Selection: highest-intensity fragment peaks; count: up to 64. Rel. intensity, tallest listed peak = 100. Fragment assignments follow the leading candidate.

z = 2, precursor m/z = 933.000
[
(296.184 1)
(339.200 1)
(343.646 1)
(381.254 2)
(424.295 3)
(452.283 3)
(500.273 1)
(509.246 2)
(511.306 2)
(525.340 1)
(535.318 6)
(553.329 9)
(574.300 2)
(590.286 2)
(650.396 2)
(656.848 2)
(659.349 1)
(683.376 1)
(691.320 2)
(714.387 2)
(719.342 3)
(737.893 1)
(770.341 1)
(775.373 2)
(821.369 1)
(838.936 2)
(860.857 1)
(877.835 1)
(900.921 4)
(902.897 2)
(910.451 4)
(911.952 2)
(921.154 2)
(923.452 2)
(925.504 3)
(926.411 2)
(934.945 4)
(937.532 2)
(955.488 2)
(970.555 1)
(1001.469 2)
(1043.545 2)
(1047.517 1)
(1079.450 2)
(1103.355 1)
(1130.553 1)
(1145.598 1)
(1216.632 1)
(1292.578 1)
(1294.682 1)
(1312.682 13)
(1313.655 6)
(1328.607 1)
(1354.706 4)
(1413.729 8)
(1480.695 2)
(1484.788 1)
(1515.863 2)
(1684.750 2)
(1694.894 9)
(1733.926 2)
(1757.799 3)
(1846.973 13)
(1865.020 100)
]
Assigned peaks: y(9) 937.532, y(12) 1312.682, y(12)(2+) 656.848, y(13) 1413.729, y(14) 1484.788, y(16) 1694.894, b(4) 381.254, b(5) 452.283, b(6) 553.329, b(7) 650.396, b(13) 1354.706, y(12)-18 1294.682, y(16)-18(2+) 838.936, y(17)-18 1733.926, b(6)-18 535.318, b(9)-18 910.451, a(6) 525.340, int. GPIA 339.200
Shortlist:
  IGPIATPDYIQNAPGLPK | 90%
Chemical formula: C86H137N21O25 | Calculated monoisotopic mass: 1864.0094 Da | Bonds covered: 7 of 17 | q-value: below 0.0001 | Protein match: Acetyl-coenzyme A synthetase, cytoplasmic (ACSS2, Q9NR19) | Protein positions: 639-656 | Order not fixed by the main ion series: I1-G2, P3-I4, D8-Y9, I10-A13, P14-K18

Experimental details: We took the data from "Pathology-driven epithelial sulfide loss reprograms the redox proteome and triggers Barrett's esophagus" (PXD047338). Source organism: Homo sapiens. Sample details: material: esophageal biopsy. Cleaved with trypsin. Spectrometer: timsTOF Pro 2.